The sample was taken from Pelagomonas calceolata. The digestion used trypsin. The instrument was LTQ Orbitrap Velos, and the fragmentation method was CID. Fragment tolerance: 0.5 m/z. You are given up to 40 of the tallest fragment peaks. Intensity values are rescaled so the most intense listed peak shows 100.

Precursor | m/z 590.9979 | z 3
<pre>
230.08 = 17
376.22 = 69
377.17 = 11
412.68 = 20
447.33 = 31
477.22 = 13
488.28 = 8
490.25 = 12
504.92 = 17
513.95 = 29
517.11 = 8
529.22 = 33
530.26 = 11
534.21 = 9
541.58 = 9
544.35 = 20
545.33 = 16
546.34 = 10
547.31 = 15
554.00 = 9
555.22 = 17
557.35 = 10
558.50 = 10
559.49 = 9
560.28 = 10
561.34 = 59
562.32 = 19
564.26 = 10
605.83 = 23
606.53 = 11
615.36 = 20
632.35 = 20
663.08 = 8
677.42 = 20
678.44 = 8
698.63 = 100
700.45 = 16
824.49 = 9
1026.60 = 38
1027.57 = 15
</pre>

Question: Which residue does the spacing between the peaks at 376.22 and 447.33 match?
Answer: Between the peaks lies a gap of 71.11, matching alanine (A), for which the residue mass is 71.04.

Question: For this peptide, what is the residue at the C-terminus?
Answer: Lysine, i.e. K.

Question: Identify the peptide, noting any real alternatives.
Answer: (+229.16)-GLGGYFSDLANAK(+229.16)
Reliability: 99%

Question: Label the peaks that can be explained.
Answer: [(698.63, "b12++"), (376.22, "y1+"), (561.34, "y3+"), (1026.60, "b8+"), (447.33, "y2+"), (513.95, "b8++"), (605.83, "b10++"), (544.35, "y3-NH3+"), (677.42, "b5+"), (615.36, "y4-NH3+"), (412.68, "b6++"), (632.35, "y4+"), (562.32, "y3+ iso1"), (504.92, "b8-H2O++"), (1027.57, "b8+ iso1"), (377.17, "y1+ iso1"), (824.49, "b6+"), (663.08, "b11++"), (678.44, "b5+ iso1")]

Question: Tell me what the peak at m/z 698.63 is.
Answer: Identity of m/z 698.63: b12++ - the first 12 residues (GLGGYFSDLANA), charge 2+.

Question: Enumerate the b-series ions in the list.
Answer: b5, b6, b8, b10, b11 and b12.

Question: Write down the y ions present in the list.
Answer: y1, y2, y3 and y4.